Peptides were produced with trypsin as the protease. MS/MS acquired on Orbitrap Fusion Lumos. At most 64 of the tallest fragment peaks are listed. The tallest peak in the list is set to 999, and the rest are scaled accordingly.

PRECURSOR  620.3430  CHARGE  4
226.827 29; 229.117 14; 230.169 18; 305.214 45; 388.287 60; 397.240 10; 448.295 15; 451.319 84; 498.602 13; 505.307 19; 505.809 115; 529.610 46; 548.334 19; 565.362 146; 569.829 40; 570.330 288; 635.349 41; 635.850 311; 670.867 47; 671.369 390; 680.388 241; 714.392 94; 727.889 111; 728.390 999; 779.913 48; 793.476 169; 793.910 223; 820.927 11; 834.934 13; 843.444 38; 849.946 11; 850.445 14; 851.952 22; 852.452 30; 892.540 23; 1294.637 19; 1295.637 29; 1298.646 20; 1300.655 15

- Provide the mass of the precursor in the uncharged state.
  Result 2477.343 Da; calc: (m/z − 1.00728) × 4.

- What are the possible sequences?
  1. [+304.2071]-K[+304.2071]GTDEMANMVIDNK[+304.2071] (secure, 99%)

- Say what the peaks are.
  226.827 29 none; 229.117 14 internal ID; 230.169 18 none; 305.214 45 intact tag; 388.287 60 none; 397.240 10 y4^2; 448.295 15 b3^2; 451.319 84 y1; 498.602 13 none; 505.307 19 none; 505.809 115 b4^2; 529.610 46 none; 548.334 19 y2-NH3; 565.362 146 y2; 569.829 40 none; 570.330 288 b5^2; 635.349 41 none; 635.850 311 b6^2; 670.867 47 none; 671.369 390 b7^2; 680.388 241 y3; 714.392 94 none; 727.889 111 none; 728.390 999 b8^2; 779.913 48 none; 793.476 169 y4; 793.910 223 b9^2; 820.927 11 none; 834.934 13 b10-NH3^2; 843.444 38 b10^2; 849.946 11 none; 850.445 14 none; 851.952 22 none; 852.452 30 none; 892.540 23 y5; 1294.637 19 none; 1295.637 29 none; 1298.646 20 none; 1300.655 15 none

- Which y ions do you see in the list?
  y1, y2, y3, y4 and y5.

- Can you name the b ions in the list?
  b3, b4, b5, b6, b7, b8, b9 and b10.